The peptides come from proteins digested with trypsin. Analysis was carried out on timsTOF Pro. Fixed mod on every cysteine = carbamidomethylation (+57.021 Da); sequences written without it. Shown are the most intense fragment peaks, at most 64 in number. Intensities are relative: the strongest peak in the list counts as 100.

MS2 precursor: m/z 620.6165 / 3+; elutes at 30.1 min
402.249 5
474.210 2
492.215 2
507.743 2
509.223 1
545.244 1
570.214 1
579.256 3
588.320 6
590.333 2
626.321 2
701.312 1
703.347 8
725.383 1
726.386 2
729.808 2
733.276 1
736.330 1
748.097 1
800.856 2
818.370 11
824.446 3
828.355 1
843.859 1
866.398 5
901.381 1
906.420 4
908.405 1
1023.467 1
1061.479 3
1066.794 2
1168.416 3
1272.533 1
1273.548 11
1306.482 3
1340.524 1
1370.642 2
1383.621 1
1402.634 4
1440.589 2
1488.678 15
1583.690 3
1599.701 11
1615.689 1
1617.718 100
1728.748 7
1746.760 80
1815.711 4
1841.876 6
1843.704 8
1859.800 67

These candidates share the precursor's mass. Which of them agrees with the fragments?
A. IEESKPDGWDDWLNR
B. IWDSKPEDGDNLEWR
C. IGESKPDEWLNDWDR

Answer: A, IEESKPDGWDDWLNR. Compare the matched b and y ions: 12 for A, 2 for B and 2 for C.

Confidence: 0.99
What each peak is: y13 = 1617.72; y14 = 1746.76; y12 = 1488.68; y13-H2O = 1599.70; y6 = 818.37; y10 = 1273.55; y5 = 703.35; y14-H2O = 1728.75; y4 = 588.32; y3 = 402.25; y8 = 1061.48; b10++ = 579.26; b12++ = 729.81; y13-NH3++ = 800.86; b12-H2O = 1440.59; b11 = 1272.53; y12-NH3++ = 736.33; y11-H2O = 1383.62